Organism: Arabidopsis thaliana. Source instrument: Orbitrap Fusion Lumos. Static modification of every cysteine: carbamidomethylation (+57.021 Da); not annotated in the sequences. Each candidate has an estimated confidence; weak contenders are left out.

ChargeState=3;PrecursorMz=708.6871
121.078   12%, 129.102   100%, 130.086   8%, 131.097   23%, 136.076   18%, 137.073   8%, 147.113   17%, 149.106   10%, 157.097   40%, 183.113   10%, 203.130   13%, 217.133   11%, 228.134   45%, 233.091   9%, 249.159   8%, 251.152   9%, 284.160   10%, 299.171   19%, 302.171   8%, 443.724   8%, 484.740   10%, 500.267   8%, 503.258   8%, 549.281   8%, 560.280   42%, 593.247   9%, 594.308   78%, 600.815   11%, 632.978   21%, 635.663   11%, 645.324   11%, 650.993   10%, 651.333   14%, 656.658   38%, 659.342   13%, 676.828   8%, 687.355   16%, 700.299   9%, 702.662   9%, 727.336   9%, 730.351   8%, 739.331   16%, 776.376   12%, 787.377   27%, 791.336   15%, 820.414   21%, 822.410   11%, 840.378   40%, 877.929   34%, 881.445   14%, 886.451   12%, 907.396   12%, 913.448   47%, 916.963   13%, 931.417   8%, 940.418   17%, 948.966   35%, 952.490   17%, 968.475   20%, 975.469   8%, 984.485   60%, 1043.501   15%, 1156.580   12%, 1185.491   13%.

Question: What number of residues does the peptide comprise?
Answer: Residue count: 20.

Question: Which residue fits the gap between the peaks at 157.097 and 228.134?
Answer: The separation is 71.037, consistent with alanine (A) at residue mass 71.037.

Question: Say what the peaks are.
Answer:
ion	m/z
a2	129.10
y1-NH3	130.09
y1	147.11
b2	157.10
b3	228.13
b4	299.17
y8++	484.74
y17+++	632.98
y18+++	656.66
p-CH4SO+++	687.36
y6	739.33
y7-CH4SO	776.38
y14++	820.41
y7	840.38
y15++	877.93
y16-CH4SO++	881.45
y16++	913.45
y17-CH4SO++	916.96
y17++	948.97
y18-CH4SO++	952.49
y8	968.48
y18++	984.49
b11	1043.50
b12	1156.58

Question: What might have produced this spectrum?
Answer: GVAAADSKDDLLKTSTM[+15.9949]QEK, 99%